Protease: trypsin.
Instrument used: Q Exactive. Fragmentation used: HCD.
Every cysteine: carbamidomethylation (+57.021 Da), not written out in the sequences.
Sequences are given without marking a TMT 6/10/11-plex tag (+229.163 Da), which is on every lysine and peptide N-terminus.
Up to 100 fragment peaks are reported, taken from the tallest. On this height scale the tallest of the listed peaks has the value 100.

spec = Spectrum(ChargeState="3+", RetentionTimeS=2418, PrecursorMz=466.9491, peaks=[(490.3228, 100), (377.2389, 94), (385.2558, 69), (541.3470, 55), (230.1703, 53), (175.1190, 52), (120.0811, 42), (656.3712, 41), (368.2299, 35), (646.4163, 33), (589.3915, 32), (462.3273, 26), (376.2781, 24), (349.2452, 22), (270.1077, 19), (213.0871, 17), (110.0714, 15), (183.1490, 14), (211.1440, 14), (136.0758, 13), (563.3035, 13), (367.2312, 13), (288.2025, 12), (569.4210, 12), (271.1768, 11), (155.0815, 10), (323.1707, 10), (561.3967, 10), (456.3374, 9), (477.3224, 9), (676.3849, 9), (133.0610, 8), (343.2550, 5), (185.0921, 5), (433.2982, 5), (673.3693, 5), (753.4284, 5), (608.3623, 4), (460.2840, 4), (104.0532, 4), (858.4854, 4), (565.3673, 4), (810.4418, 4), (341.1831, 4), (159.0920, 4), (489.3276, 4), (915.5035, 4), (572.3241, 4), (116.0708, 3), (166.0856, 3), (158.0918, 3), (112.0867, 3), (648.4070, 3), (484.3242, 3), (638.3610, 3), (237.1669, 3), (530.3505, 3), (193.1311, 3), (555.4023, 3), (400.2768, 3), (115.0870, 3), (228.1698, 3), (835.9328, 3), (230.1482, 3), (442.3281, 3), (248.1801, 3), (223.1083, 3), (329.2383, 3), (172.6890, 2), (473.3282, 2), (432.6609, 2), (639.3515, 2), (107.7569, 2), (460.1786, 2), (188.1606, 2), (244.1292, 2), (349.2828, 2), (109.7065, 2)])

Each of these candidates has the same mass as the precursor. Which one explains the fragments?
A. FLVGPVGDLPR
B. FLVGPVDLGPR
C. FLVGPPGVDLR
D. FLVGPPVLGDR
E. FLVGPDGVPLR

Option: E; peptide: FLVGPDGVPLR.

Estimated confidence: 99%
Annotation: 112.0867 = immonium R-NH3, 120.0811 = immonium F, 155.0815 = int(GP), 158.0918 = y1-NH3, 175.1190 = y1, 183.1490 = int(PL-CO), 185.0921 = int(PD-CO), 193.1311 = y3^2, 211.1440 = int(PL), 213.0871 = int(PD), 230.1703 = tag ion, 270.1077 = int(GPD), 271.1768 = y5^2, 288.2025 = y2, 349.2452 = a1, 367.2312 = int(LVGP), 368.2299 = y3-NH3, 377.2389 = b1, 385.2558 = y3, 462.3273 = a2, 484.3242 = y4, 490.3228 = b2, 541.3470 = y5, 561.3967 = a3, 589.3915 = b3, 638.3610 = y6-H2O, 639.3515 = y6-NH3, 646.4163 = b4, 656.3712 = y6, 753.4284 = y7, 810.4418 = y8, 858.4854 = b6, 915.5035 = b7